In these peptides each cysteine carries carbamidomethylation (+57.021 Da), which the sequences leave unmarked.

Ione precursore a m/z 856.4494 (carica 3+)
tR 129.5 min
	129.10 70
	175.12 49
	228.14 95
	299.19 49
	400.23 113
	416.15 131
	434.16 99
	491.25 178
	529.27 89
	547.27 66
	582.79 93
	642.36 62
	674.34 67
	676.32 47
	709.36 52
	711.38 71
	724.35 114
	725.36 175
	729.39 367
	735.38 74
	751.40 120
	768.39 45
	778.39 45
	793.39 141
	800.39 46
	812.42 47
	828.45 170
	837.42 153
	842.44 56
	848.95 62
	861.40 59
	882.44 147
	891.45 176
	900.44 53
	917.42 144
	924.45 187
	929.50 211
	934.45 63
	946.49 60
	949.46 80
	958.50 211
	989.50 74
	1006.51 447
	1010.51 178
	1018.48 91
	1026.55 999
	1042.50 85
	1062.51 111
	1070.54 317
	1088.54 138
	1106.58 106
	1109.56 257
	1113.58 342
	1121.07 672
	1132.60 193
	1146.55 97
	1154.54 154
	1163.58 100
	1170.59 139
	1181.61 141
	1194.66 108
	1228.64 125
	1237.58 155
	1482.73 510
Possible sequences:
  LNVTQWERPTASASPTVSLEPQR 0.99
Modifications: none | Precursor error: +4.8 ppm | Species: Toxoplasma gondii | Residues whose order the peaks leave open: L1-N2, W6-E7, R8-A13, P21-Q22
Assigned peaks: 175.12 (y1 +R); 400.23 (y3 +PQ); 529.27 (y4 +E); 642.36 (y5 +L); 729.39 (y6 +S); 828.45 (y7 +V); 929.50 (y8 +T); 1026.55 (y9 +P); 1113.58 (y10 +S); 848.95 (y16²⁺); 1006.51 (y18²⁺ +WE); 1070.54 (y19²⁺ +Q); 1121.07 (y20²⁺ +T); 1170.59 (y21²⁺ +V); 228.14 (b2 +LN); 711.38 (y6-H2O); 725.36 (b6-NH3); 1010.51 (b8-NH3); 1106.58 (b9-H2O)
Another precursor seems to contribute: KVAETAVQMFITQDK, 2+, precursor 854.96. Ions: 491.25 (y4); 751.40 (y6); 882.44 (y7); 958.50 (b9); 1109.56 (y9)

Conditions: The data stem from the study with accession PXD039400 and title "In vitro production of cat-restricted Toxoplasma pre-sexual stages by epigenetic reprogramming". The study covers Homo sapiens and Toxoplasma gondii RH. The sample: strain: RH AP2XII-1 mAID / AP2XI-2 mAID; material: infected human foreskin fibroblast cells; genotype: AP2XII-1 and AP2XI-2 conditional double knockdown (auxin-inducible degron); treatment: indole-3-acetic acid (AP2 depletion); time: 48 h; medium: DMEM with 10% fetal bovine serum. Protein cleavage by trypsin. Acquired on Q Exactive HF.